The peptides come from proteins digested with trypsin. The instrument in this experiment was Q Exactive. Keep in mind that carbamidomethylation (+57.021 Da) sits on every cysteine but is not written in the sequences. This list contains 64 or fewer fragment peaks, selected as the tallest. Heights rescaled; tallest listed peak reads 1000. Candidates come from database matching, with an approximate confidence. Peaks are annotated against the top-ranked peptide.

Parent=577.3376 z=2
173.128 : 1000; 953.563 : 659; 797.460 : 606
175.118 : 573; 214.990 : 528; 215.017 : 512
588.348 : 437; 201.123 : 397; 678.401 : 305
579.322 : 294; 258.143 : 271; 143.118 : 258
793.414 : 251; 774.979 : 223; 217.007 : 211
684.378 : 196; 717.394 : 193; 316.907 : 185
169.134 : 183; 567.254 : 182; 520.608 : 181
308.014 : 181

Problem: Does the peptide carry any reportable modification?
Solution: No modifications to list.

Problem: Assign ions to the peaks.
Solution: y(1) +R (175.118); y(6) (684.378); y(7) +L (797.460); b(2) +TV (201.123); b(3) +G (258.143); a(2) (173.128)

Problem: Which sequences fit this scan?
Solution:
  TVGVLANNPLR 99%

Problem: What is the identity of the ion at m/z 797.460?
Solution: The ion observed at m/z 797.460 is y(7). It represents the last 7 residues (LANNPLR), charge 1+.

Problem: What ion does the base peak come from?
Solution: You are looking at a(2) at m/z 173.128, which corresponds to the first 2 residues (TV), charge 1+, minus CO.

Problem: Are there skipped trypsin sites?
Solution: Missed cleavages: none.